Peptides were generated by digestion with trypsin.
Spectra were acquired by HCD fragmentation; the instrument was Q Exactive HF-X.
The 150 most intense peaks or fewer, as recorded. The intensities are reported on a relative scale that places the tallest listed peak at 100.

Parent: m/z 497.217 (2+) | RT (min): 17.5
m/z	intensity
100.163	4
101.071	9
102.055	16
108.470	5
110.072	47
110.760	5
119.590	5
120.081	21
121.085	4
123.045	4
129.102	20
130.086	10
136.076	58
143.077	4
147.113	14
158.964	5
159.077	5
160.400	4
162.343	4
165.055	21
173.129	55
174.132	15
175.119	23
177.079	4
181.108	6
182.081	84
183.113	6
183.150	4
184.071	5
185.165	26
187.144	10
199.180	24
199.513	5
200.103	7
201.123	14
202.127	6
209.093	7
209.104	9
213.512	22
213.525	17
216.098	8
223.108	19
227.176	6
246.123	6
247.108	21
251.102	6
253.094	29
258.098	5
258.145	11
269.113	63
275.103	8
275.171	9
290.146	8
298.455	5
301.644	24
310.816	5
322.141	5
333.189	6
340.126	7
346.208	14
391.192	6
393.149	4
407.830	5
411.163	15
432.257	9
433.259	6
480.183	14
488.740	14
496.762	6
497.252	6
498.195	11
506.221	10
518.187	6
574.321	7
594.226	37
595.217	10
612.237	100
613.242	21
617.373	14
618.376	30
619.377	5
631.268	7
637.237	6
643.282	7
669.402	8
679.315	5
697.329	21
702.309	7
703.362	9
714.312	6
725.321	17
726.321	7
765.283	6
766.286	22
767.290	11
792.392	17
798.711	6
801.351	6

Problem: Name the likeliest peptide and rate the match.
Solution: HDSASNISY, near certain

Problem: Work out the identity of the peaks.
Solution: b6 at 612.237 | y1 at 182.081 | y2 at 269.113 | immonium Y at 136.076 | immonium H at 110.072 | b6-H2O at 594.226 | b2 at 253.094 | a7 at 697.329 | b6 13C at 613.242 | b7 at 725.321 | b4 at 411.163 | b5-H2O at 480.183 | b6-NH3 at 595.217 | b3 at 340.126 | b7 13C at 726.321 | y2-H2O at 251.102 | b4-H2O at 393.149